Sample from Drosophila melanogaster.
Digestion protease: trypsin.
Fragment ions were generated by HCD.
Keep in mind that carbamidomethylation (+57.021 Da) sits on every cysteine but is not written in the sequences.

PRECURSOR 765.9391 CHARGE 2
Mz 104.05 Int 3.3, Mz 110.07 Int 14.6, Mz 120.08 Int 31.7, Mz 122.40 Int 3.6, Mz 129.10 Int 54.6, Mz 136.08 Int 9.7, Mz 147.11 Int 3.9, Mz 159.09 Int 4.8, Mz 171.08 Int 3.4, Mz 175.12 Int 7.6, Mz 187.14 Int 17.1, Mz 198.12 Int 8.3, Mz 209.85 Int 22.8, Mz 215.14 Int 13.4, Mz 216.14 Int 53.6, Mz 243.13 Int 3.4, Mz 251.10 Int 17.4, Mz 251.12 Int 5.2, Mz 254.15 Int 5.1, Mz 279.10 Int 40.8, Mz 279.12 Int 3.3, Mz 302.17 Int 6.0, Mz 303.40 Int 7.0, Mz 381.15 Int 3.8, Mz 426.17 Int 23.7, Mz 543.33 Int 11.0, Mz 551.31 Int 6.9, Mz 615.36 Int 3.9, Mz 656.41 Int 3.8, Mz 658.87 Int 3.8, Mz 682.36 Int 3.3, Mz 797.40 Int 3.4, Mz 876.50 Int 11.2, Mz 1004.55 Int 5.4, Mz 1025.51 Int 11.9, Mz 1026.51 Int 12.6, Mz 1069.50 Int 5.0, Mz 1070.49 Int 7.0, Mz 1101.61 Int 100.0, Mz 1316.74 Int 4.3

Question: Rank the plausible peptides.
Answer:
* TLSKPQGYLPTLGR (0.99)

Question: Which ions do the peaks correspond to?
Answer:
136.08 → Y immonium
175.12 → y1
187.14 → a2
215.14 → b2
302.17 → b3
543.33 → y5
551.31 → y10^2
615.36 → y11^2
656.41 → y6
658.87 → y12^2
876.50 → y8
1004.55 → y9
1101.61 → y10
1316.74 → y12